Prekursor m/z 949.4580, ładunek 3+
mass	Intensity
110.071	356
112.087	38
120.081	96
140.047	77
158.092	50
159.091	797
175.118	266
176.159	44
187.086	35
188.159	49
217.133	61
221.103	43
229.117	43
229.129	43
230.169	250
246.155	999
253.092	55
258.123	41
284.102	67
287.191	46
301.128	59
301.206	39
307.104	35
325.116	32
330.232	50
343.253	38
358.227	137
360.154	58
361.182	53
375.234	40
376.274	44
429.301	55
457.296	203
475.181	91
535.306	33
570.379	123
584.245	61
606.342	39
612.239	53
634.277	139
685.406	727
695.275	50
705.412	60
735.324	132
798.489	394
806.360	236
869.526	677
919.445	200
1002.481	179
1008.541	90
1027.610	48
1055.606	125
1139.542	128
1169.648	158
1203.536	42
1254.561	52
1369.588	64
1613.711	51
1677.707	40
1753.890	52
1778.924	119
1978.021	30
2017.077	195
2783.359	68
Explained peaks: {"y1 +R": 175.118, "y2 +A": 246.155, "y3 +D": 361.182, "y6 +GSE": 634.277, "y7 +T": 735.324, "y8 +A": 806.360, "y9 +I": 919.445, "y11 +HM(+15.99)": 1203.536, "y15": 1677.707, "b1 +(+229.16)-G": 287.191, "b2 +A": 358.227, "b3 +V": 457.296, "b4 +L": 570.379, "b5 +D": 685.406, "b6 +L": 798.489, "b7 +A": 869.526, "b8 +W": 1055.606, "b9 +N": 1169.648, "y1-NH3": 158.092, "y2-NH3": 229.129, "y10-CH4SO": 1002.481, "y11-CH4SO": 1139.542, "y12-CH4SO": 1254.561, "y13-CH4SO": 1369.588, "y15-CH4SO": 1613.711, "a2": 330.232, "a3": 429.301, "a8": 1027.610, "int. LD": 229.117, "int. DH": 253.092, "int. AW": 258.123, "int. WN": 301.128, "int. PFD": 360.154, "int. PFDD": 475.181, "int. PFDDH": 612.239, "Imm-H": 110.071, "Imm-R-NH3": 112.087, "Imm-F": 120.081, "Imm-W": 159.091, "intact tag": 230.169}
Best match: (+229.16)-GAVLDLAWNPFDDHM(+15.99)IATGSEDAR [99%]
Theoretical neutral mass: 2845.3544 Da; From protein: Coronin (NEMVEDRAFT_v1g12130, A7SAI2); Protein's organism: Nematostella vectensis; Neutral mass: 2845.352 Da; Residues the ladder does not order: P10-D13, H14-M15, G19-E21

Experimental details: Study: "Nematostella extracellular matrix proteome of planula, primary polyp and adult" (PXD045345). Source species: Nematostella vectensis. Proteins were digested with trypsin. The measurements were made on Q Exactive.